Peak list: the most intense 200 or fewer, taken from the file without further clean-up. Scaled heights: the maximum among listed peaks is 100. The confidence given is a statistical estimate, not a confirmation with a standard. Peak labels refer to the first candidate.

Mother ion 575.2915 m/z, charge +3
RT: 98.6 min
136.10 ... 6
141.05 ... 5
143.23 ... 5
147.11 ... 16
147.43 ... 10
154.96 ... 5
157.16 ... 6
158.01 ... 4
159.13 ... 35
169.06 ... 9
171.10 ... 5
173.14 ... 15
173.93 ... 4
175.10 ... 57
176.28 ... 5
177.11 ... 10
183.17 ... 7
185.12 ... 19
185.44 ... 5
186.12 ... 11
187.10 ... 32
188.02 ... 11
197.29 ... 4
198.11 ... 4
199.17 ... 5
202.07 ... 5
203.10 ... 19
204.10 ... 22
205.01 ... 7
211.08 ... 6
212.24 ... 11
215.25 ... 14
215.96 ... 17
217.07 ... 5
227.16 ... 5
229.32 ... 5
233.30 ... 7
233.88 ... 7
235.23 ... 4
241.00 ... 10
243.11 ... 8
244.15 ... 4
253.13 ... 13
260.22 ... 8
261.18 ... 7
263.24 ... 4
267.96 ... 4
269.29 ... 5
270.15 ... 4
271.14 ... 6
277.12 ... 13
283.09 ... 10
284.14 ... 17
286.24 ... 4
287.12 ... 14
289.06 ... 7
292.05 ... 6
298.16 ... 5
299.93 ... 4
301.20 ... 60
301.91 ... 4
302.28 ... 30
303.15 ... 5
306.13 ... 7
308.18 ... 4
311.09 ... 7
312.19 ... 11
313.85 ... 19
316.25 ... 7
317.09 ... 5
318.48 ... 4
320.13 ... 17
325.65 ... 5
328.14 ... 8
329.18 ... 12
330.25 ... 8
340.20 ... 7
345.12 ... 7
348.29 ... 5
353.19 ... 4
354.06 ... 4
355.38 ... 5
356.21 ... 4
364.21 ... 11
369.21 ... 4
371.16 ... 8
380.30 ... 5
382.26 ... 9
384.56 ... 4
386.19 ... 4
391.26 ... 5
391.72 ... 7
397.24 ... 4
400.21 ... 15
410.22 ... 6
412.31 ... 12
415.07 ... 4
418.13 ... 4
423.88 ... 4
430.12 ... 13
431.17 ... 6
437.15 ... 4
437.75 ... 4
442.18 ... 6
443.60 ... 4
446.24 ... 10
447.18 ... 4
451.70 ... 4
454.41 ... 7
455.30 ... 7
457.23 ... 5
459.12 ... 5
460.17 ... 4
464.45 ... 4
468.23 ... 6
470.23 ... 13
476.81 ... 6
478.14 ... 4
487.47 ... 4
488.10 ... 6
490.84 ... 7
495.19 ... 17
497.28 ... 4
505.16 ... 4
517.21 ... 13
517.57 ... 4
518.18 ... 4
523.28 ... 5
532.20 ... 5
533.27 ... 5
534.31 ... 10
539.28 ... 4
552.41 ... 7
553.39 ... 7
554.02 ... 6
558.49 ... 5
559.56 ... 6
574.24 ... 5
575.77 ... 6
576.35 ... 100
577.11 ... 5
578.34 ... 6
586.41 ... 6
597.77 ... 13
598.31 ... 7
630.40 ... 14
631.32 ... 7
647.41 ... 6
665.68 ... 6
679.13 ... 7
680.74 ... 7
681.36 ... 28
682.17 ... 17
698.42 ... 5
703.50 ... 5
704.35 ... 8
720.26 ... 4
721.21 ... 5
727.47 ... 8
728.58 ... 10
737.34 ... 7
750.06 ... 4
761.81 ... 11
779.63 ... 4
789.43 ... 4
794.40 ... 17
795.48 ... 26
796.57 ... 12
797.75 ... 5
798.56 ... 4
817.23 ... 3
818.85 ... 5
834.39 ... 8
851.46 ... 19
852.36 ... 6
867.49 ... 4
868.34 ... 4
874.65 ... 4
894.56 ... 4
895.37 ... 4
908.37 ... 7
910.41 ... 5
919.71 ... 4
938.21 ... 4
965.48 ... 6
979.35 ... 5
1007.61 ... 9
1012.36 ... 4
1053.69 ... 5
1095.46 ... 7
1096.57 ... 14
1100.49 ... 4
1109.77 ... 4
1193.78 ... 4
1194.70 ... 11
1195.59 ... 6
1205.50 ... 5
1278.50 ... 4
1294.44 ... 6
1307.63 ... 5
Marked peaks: {"147.11": "y(1)", "159.13": "b(3)^2", "175.10": "a(2)", "185.12": "b(2)-H2O", "187.10": "y(2)-NH3", "203.10": "b(2)", "204.10": "y(2)", "284.14": "y(3)-NH3", "301.20": "y(3)", "418.13": "b(4)", "630.40": "b(6)", "631.32": "b(6) isotope", "704.35": "y(13)^2", "789.43": "b(15)^2", "795.48": "y(7)", "796.57": "y(7) isotope", "1193.78": "y(11)"}
Likeliest peptide: MANTLVDAIDHLEPGK (very strong)
Formula: C74H122N20O25S
Calculated monoisotopic mass: 1722.8611 Da
Precursor error: -4.9 ppm
Explained intensity: 21%
Backbone bonds with an ion: 9 of 15
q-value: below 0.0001
Precursor neutral mass: 1722.853 Da

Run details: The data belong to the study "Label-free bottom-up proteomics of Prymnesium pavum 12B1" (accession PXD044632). The sample was taken from Prymnesium parvum. Recorded for this sample: strain: 12B1; material: lyophilized cell pellet; extract: tryptic peptides (urea/SDS lysate). Protease for the digest: trypsin. Run on Orbitrap Fusion, fragmented with HCD. Fragment masses are of low resolution, good to about 0.5 m/z.